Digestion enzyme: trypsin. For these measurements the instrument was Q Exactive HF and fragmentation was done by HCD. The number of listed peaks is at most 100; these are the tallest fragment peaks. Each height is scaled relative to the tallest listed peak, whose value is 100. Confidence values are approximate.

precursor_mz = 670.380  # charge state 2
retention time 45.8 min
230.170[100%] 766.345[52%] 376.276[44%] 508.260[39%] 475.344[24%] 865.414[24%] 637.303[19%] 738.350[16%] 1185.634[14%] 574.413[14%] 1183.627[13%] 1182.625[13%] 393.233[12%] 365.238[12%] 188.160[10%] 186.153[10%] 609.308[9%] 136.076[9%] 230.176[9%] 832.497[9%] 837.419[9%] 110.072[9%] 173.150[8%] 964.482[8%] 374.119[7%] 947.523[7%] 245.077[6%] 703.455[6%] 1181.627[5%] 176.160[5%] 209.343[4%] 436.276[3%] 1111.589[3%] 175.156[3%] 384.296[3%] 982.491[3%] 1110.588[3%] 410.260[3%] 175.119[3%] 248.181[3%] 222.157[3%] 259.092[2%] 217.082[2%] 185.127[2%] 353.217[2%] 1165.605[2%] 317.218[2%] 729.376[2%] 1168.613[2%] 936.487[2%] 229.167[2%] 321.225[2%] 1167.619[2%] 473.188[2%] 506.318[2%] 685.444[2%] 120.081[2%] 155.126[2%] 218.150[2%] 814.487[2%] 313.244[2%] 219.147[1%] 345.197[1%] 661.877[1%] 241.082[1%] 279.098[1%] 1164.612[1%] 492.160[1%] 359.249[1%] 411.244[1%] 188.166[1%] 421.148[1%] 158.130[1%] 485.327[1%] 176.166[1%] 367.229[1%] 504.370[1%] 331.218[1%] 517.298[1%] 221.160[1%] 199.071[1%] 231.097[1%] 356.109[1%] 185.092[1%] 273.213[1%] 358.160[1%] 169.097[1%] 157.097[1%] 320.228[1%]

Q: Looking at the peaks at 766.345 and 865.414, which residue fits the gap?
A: A difference of 99.069 is observed; it matches valine (V), residue mass 99.068.

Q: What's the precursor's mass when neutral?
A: Computed: 1338.745 Da. Method: (m/z − 1.00728) × 2.

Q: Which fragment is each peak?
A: y1 +K[TMT6plex] at 376.28; y2 +V at 475.34; y3 +V at 574.41; y4 +E at 703.46; y5 +E at 832.50; y6 +D at 947.52; b1 +[TMT6plex]-Y at 393.23; b2 +D at 508.26; b3 +E at 637.30; b4 +E at 766.35; b5 +V at 865.41; b6 +V at 964.48; y1-NH3 at 359.25; y4-H2O at 685.44; y5-H2O at 814.49; a1 at 365.24; a3 at 609.31; a4 at 738.35; a5 at 837.42; a6 at 936.49; DE-CO internal at 217.08; EE-CO internal at 231.10; EE-H2O internal at 241.08; DE internal at 245.08; EE internal at 259.09; DEE-H2O internal at 356.11; EEV internal at 358.16; DEE internal at 374.12; DEEV internal at 473.19; imm. Y at 136.08; tag ion at 230.17

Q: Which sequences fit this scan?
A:
* [TMT6plex]-YDEEVVK[TMT6plex] (confident, 99%)

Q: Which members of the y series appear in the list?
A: y1, y2, y3, y4, y5 and y6.

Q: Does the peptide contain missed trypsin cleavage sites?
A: No.

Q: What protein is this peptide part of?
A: C-Jun-amino-terminal kinase-interacting protein 3 (MAPK8IP3, Q9UPT6), residues 47 to 53 (not unique: other genes encoding it, 1).

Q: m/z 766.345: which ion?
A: Peak m/z 766.345 -> b4: the first 4 residues (YDEE), charge 1+.